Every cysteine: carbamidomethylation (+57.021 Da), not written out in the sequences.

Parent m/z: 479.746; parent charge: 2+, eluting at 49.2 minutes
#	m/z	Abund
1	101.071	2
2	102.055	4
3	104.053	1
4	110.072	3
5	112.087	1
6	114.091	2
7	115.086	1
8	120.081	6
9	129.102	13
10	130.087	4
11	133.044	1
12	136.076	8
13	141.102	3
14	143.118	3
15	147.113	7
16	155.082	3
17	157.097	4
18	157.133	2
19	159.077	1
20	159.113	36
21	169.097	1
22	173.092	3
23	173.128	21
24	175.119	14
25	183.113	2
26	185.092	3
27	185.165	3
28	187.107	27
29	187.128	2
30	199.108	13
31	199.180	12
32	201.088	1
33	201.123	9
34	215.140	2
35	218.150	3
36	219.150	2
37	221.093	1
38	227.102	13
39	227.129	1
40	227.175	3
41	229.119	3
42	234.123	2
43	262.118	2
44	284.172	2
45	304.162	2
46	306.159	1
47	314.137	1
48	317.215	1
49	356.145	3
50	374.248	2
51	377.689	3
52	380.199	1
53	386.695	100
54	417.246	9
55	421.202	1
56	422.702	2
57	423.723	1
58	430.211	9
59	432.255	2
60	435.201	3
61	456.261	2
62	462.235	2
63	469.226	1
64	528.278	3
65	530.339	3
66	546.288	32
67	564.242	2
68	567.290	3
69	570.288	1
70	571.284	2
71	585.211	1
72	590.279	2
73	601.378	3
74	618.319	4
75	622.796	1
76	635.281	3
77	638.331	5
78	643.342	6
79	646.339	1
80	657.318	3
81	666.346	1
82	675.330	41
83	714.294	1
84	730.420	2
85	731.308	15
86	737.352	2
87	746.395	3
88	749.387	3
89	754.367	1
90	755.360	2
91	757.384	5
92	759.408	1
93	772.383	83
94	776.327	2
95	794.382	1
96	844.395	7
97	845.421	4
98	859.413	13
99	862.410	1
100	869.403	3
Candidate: VSPEELER
Certainty: near certain
Competing matches: -
Mods: none; Molecular formula: C40H67N11O16; Monoisotopic mass: 957.4767 Da; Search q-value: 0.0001; Measured neutral mass: 957.477 Da; Stretches of unproven order: none
Ions assigned: 102.055 is E immonium; 112.087 is R-NH3 immonium; 157.097 is internal SP-CO; 159.113 is a2; 169.097 is b2-H2O; 175.119 is y1; 185.092 is internal SP; 187.107 is b2; 199.108 is internal PE-CO; 227.102 is internal PE; 304.162 is y2; 314.137 is internal SPE; 356.145 is internal PEE; 377.689 is y6-H2O^2; 386.695 is y6^2; 417.246 is y3; 421.202 is y7-H2O^2; 430.211 is y7^2; 469.226 is internal PEEL; 528.278 is y4-H2O; 546.288 is y4; 657.318 is y5-H2O; 675.330 is y5; 754.367 is y6-H2O; 755.360 is y6-NH3; 772.383 is y6; 859.413 is y7

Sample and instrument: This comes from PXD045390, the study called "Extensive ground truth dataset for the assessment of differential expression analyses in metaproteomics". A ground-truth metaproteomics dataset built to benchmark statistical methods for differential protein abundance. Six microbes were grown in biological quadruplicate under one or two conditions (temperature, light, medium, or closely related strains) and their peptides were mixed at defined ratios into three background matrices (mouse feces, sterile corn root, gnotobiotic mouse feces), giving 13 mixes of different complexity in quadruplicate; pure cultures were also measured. Enzymatic digestion was performed using trypsin. MS2 spectra: HCD, acquired on Orbitrap Exploris 480.